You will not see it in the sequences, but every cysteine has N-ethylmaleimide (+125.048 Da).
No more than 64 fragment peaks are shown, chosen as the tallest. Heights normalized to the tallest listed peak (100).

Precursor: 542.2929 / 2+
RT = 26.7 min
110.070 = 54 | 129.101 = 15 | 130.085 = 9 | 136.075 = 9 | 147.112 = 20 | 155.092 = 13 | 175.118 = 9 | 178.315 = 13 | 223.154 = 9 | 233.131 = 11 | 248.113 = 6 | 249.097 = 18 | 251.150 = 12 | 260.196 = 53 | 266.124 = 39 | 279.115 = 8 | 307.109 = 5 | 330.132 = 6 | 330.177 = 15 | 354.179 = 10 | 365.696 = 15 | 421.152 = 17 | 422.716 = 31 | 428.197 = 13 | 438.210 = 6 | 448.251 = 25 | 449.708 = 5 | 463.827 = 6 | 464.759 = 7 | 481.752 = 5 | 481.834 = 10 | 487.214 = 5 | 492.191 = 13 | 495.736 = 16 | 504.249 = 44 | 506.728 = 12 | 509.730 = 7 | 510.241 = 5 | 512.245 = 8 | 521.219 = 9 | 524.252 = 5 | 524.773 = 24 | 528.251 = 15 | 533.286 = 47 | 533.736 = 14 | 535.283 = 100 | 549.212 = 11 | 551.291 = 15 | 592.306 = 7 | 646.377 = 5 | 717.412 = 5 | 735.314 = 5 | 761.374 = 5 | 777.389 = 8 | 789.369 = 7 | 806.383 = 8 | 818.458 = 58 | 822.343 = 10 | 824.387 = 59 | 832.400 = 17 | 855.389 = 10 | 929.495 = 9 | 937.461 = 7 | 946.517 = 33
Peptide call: HQTAISADLK, 99%
Modifications: none
Formula: C46H78N14O16
Error: -0.7 ppm
Share of listed intensity explained: 44%
Bonds covered: 7 of 9
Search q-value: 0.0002
Labelled peaks:
110.070 = 54 imm. H | 129.101 = 15 y1-H2O | 130.085 = 9 y1-NH3 | 136.075 = 9 unassigned | 147.112 = 20 y1 | 155.092 = 13 unassigned | 175.118 = 9 unassigned | 178.315 = 13 unassigned | 223.154 = 9 unassigned | 233.131 = 11 unassigned | 248.113 = 6 b2-H2O | 249.097 = 18 b2-NH3 | 251.150 = 12 unassigned | 260.196 = 53 y2 | 266.124 = 39 b2 | 279.115 = 8 unassigned | 307.109 = 5 unassigned | 330.132 = 6 unassigned | 330.177 = 15 unassigned | 354.179 = 10 unassigned | 365.696 = 15 unassigned | 421.152 = 17 unassigned | 422.716 = 31 unassigned | 428.197 = 13 unassigned | 438.210 = 6 b4 | 448.251 = 25 unassigned | 449.708 = 5 unassigned | 463.827 = 6 unassigned | 464.759 = 7 y9-H2O 2+ | 481.752 = 5 unassigned | 481.834 = 10 unassigned | 487.214 = 5 unassigned | 492.191 = 13 unassigned | 495.736 = 16 unassigned | 504.249 = 44 unassigned | 506.728 = 12 unassigned | 509.730 = 7 unassigned | 510.241 = 5 unassigned | 512.245 = 8 unassigned | 521.219 = 9 unassigned | 524.252 = 5 unassigned | 524.773 = 24 unassigned | 528.251 = 15 unassigned | 533.286 = 47 y5 | 533.736 = 14 unassigned | 535.283 = 100 unassigned | 549.212 = 11 unassigned | 551.291 = 15 b5 | 592.306 = 7 unassigned | 646.377 = 5 y6 | 717.412 = 5 y7 | 735.314 = 5 unassigned | 761.374 = 5 unassigned | 777.389 = 8 unassigned | 789.369 = 7 unassigned | 806.383 = 8 b8-H2O | 818.458 = 58 y8 | 822.343 = 10 unassigned | 824.387 = 59 b8 | 832.400 = 17 unassigned | 855.389 = 10 unassigned | 929.495 = 9 y9-NH3 | 937.461 = 7 b9 | 946.517 = 33 y9

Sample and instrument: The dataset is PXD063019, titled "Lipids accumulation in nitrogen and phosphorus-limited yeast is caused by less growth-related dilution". Organisms in this study: Yarrowia lipolytica and Rhodotorula toruloides. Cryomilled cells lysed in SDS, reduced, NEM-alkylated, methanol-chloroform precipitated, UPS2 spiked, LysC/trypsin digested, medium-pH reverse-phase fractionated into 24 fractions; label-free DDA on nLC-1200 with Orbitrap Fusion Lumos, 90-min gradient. Recorded for this sample: strain: IFO0880; material: cells; method: label-free data-dependent acquisition, Orbitrap Fusion Lumos. Protease used: trypsin. Fragmentation method: HCD.